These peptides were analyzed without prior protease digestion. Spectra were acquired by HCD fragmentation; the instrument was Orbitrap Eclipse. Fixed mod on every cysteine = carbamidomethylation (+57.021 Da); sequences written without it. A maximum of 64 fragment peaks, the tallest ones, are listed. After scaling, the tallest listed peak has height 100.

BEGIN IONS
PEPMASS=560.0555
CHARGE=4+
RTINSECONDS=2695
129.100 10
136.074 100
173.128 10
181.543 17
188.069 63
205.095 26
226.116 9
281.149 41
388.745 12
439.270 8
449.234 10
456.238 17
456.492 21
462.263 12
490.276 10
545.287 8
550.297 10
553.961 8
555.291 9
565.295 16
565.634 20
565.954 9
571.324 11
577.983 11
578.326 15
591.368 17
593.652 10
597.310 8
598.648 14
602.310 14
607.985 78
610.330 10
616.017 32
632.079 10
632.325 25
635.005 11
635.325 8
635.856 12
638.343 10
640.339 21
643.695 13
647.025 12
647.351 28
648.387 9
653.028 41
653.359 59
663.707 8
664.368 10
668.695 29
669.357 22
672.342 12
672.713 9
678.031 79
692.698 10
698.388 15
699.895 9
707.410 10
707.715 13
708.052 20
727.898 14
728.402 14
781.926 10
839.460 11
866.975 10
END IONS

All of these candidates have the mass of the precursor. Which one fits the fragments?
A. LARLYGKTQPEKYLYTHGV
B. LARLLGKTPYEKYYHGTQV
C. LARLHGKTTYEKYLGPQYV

(C)
Matched b and y ions per candidate: 1 for A, 0 for B and 11 for C.

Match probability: 99%
Peak labels: [(136.074, "imm(Y)"), (653.359, "b17+++ iso1"), (281.149, "y2"), (653.028, "b17+++"), (591.368, "b5"), (672.342, "y11-NH3++"), (388.745, "b7++"), (635.856, "b11++"), (571.324, "b10++"), (577.983, "b15+++"), (610.330, "b16+++"), (648.387, "b6"), (699.895, "b12++"), (439.270, "b8++")]